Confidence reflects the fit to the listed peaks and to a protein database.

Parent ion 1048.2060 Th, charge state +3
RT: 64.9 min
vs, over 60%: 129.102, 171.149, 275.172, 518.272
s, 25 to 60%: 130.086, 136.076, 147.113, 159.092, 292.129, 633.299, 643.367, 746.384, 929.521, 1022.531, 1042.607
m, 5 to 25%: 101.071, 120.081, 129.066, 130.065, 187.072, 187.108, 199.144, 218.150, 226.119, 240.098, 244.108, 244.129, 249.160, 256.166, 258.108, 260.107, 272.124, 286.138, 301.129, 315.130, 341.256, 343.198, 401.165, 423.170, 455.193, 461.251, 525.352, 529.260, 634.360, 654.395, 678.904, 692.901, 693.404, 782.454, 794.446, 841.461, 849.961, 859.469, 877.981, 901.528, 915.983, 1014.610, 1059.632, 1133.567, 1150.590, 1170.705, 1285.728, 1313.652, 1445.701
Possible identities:
1) VVGLREQFLKDVGEQMYQYILDGWGAK (near certain)
Mods: none
Elemental formula: C144H220N36O41S
Intensity explained: 92%
Cleavages seen: 22 of 26
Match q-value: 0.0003
Neutral mass: 3141.596 Da
Order not fixed by the main ion series: L4-R5, G13-Q15
Explained peaks: 147.11: y(1), 218.15: y(2), 275.17: y(3), 461.25: y(4), 518.27: y(5), 633.30: y(6), 746.38: y(7), 859.47: y(8), 1022.53: y(9), 1150.59: y(10), 1313.65: y(11), 199.14: b(2), 256.17: b(3), 525.35: b(5), 654.40: b(6), 782.45: b(7), 929.52: b(8), 1042.61: b(9), 1170.71: b(10), 1285.73: b(11), 643.37: b(11) 2+, 692.90: b(12) 2+, 849.96: b(15) 2+, 129.10: y(1)-H2O, 130.09: y(1)-NH3, 841.46: y(8)-H2O, 1133.57: y(10)-NH3, 634.36: b(11)-H2O 2+, 171.15: a(2), 901.53: a(8), 1014.61: a(9), 129.07: int. GA, 187.07: int. GE, 240.10: int. EQ-H2O, 244.11: int. GW, 244.13: int. KD, 258.11: int. EQ, 260.11: int. QM, 272.12: int. DVG, 286.14: int. VGE, 292.13: int. YQ, 301.13: int. GWG, 315.13: int. GEQ, 343.20: int. KDV, 401.17: int. DVGE, 423.17: int. QMY, 455.19: int. YQY, 101.07: immonium Q, 120.08: immonium F, 136.08: immonium Y, 159.09: immonium W, 693.40: b(12) 2+ iso1

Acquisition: Organism(s): Macrostomum lignano. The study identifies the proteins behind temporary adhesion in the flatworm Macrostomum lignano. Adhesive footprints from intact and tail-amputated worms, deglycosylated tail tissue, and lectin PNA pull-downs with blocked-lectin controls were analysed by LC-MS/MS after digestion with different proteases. Recorded for this sample: strain: DV1. Digestion: trypsin. Spectra from Q Exactive, fragmentation method HCD.